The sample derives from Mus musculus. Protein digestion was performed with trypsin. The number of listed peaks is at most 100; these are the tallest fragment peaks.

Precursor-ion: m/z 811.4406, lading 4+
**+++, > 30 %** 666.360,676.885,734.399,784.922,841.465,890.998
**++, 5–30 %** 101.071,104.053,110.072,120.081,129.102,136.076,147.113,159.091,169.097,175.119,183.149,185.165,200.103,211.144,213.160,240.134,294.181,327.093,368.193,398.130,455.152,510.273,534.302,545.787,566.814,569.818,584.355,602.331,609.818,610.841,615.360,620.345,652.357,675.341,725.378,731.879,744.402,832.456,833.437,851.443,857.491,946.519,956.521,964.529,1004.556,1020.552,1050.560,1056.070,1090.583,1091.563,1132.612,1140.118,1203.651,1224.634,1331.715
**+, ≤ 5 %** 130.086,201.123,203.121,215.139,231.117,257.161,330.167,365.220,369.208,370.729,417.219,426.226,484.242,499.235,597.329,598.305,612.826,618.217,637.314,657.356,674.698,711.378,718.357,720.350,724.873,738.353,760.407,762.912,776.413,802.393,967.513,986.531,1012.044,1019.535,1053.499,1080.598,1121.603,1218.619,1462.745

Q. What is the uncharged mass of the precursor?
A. First m/z − 1.00728, then × 4: 3241.733 Da.

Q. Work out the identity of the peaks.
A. {"841.47": "y16^2+", "784.92": "y15^2+", "676.89": "y13^2+", "891.00": "y17^2+", "666.36": "b13^2+", "734.40": "y14^2+", "956.52": "y18^2+", "964.53": "b9", "620.35": "y12^2+", "368.19": "int PAAQ", "851.44": "b8", "101.07": "immonium Q", "534.30": "y10^2+", "1020.55": "y19^2+", "731.88": "b14^2+", "1203.65": "b12", "1140.12": "y22^2+", "602.33": "b12^2+", "569.82": "y11^2+", "946.52": "b9-H2O", "1050.56": "y10-NH3", "175.12": "y1", "1331.72": "b13", "833.44": "b8-H2O", "240.13": "int PAA", "104.05": "immonium M", "169.10": "int PA", "110.07": "immonium H", "566.81": "b11^2+", "185.17": "int VI-CO", "1132.61": "b11", "1056.07": "y20^2+", "832.46": "y16-H2O^2+", "584.36": "y6", "211.14": "b2", "213.16": "int VI", "200.10": "int AQ", "183.15": "a2", "231.12": "int MV", "657.36": "b13-H2O^2+", "1121.60": "y11-NH3", "330.17": "int ITD", "215.14": "int TL", "1012.04": "y19-NH3^2+", "598.31": "int PAAQMV", "1462.75": "b14", "426.23": "b8^2+", "499.24": "int PAAQM", "637.31": "int PSALMH", "417.22": "b8-H2O^2+", "203.12": "int MV-CO", "760.41": "y22^3+", "370.73": "y7^2+", "776.41": "y15-NH3^2+"}

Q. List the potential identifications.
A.
1. IPSALMHTLPAAQMVITDLTAPTERPAALGR: 0.99

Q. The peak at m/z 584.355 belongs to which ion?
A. You are looking at y6 at m/z 584.355, which corresponds to the last 6 residues (PAALGR), charge 1+.

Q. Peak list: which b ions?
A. b2, b8, b9, b11, b12, b13 and b14.

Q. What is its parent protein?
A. Solute carrier family 22 member 18 (Slc67a1, Q78KK3), residues 109 to 139; it is shared, with other genes numbering 1.